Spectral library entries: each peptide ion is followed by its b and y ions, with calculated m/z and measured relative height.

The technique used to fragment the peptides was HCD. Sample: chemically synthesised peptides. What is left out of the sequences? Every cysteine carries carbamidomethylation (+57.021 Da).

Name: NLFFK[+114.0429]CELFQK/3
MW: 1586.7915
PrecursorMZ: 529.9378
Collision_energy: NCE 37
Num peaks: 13
138.089 10 y2 2+
147.113 45 y1
228.134 41 b2
275.171 41 y2
375.203 21 b3
422.240 74 y3
533.771 13 y7 2+
535.324 43 y4
607.305 11 y8 2+
664.366 37 y5
824.397 100 y6
1066.535 39 y7
1213.603 8 y8

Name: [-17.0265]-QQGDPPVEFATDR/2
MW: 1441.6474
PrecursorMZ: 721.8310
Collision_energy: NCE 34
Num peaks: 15
175.119 21 y1
240.098 31 b2
290.146 4 y2
297.119 16 b3
391.194 7 y3
412.146 17 b4
462.231 11 y4
467.735 24 y8 2+
509.199 5 b5
516.261 100 y9 2+
609.299 20 y5
738.342 33 y6
837.410 15 y7
934.463 44 y8
1031.516 56 y9

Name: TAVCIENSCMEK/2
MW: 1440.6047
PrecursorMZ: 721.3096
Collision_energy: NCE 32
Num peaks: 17
147.113 8 y1
173.092 100 b2
272.160 27 b3
276.155 8 y2
407.196 12 y3
432.191 14 b4
545.275 3 b5
567.227 18 y4
585.733 13 y9 2+
635.267 3 y10 2+
654.259 25 y5
768.302 40 y6
897.344 94 y7
1010.428 76 y8
1170.459 86 y9
1269.527 22 y10
1340.564 1 y11

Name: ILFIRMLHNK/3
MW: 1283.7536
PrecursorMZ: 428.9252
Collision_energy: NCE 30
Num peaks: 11
147.113 21 y1
227.175 24 b2
261.156 39 y2
398.215 8 y3
399.724 18 y6 2+
456.266 17 y7 2+
529.800 100 y8 2+
586.342 81 y9 2+
774.469 11 b6
798.440 22 y6
911.524 22 y7

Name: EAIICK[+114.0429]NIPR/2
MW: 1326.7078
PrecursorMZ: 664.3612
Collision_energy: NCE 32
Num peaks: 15
175.119 5 y1
201.087 36 b2
272.172 50 y2
314.171 24 b3
385.256 7 y3
427.255 2 b4
451.237 15 y6 2+
499.299 19 y4
507.779 18 y7 2+
599.840 1 y9 2+
741.437 27 y5
901.467 100 y6
943.467 1 b7
1014.551 72 y7
1056.551 2 b8

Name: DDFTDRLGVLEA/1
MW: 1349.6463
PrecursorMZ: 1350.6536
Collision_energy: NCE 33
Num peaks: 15
378.130 5 b3
479.177 4 b4
594.204 3 b5
601.356 2 y6
750.305 16 b6
757.457 84 y7
863.389 4 b7
872.484 5 y8
920.411 3 b8
973.531 4 y9
1019.479 3 b9
1120.600 100 y10
1132.563 4 b10
1235.627 43 y11
1261.606 17 b11

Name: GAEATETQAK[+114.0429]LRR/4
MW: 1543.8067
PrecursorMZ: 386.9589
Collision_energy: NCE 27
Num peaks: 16
129.066 23 b2
175.119 8 y1
258.108 8 b3
329.146 4 b4
329.533 2 y7 3+
343.725 6 y4 2+
379.243 61 y5 2+
406.230 3 y9 3+
430.193 4 b5
443.272 68 y6 2+
493.796 100 y7 2+
558.318 45 y8 2+
559.236 1 b6
608.841 39 y9 2+
644.360 9 y10 2+
757.479 1 y5

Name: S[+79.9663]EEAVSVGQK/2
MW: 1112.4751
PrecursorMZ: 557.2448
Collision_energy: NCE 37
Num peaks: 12
147.113 23 y1
275.171 11 y2
297.048 6 b2
332.193 74 y3
426.091 14 b3
431.261 33 y4
497.128 2 b4
518.293 100 y5
617.362 55 y6
688.399 81 y7
817.441 25 y8
946.484 4 y9

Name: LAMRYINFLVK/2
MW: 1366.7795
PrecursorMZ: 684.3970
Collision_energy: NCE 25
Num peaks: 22
147.113 85 y1
185.128 5 b2
246.181 72 y2
359.265 16 y3
374.712 2 b6 2+
431.734 12 b7 2+
472.270 6 b4
505.268 71 b8 2+
506.334 11 y4
561.810 28 b9 2+
592.336 5 y9 2+
611.344 12 b10 2+
620.377 10 y5
627.855 4 y10 2+
635.333 7 b5
733.461 4 y6
748.417 11 b6
862.460 26 b7
896.524 5 y7
1009.529 70 b8
1122.613 100 b9
1221.681 92 b10

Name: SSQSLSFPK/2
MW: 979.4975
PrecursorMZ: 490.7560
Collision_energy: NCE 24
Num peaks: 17
147.113 7 y1
175.071 56 b2
244.166 59 y2
296.179 2 y5 2+
303.130 11 b3
390.162 14 b4
391.234 27 y3
403.724 74 y7 2+
447.240 27 y8 2+
478.266 46 y4
503.246 4 b5
590.278 4 b6
591.350 25 y5
678.382 100 y6
737.346 2 b7
806.441 48 y7
893.473 3 y8

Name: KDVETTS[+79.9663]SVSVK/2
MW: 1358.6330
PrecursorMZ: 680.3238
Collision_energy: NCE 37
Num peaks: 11
147.113 100 y1
244.129 51 b2
246.181 41 y2
333.213 83 y3
343.198 34 b3
432.282 19 y4
472.240 17 b4
519.314 24 y5
573.288 15 b5
674.336 5 b6
686.312 5 y6

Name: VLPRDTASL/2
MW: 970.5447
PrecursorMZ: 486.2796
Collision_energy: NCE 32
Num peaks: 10
132.102 12 y1
213.160 11 b2
219.134 14 y2
380.203 2 y7 2+
662.347 1 y6
682.388 3 b6
753.425 11 b7
759.400 100 y7
840.457 9 b8
872.484 3 y8